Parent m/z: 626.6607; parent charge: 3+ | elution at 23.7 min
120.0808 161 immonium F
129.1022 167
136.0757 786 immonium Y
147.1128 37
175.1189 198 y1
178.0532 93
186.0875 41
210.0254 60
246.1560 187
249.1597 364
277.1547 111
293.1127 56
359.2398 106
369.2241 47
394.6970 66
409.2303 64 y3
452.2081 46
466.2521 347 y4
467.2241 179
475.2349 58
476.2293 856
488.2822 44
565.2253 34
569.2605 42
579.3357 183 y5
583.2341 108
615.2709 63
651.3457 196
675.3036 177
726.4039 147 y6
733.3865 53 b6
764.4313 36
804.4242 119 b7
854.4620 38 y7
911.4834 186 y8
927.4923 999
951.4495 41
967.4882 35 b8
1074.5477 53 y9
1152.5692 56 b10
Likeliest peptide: KVVYENAYGQFIGPHR - very high, 99%
Mods: none
Elemental formula: C87H128N24O23
Monoisotopic mass: 1876.9584 Da
Precursor error: +1.0 ppm
Backbone bonds with an ion: 9 of 15
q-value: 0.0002
Protein: Thioredoxin reductase 1, cytoplasmic (TXNRD1, Q16881)
Residues: 274-289
Neutral mass: 1876.960 Da
Order not fixed by the main ion series: K1-N6, P14-H15

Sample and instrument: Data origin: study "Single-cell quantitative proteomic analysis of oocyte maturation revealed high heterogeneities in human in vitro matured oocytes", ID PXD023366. Sample from Homo sapiens. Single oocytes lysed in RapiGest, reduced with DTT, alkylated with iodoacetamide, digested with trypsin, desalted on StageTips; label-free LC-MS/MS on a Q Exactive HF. Sample conditions: material: oocyte (single cell); time: metaphase II; treatment: in vivo maturation. The protein sample was treated with trypsin for digestion. The instrument in this experiment was Q Exactive HF; ions were fragmented by HCD.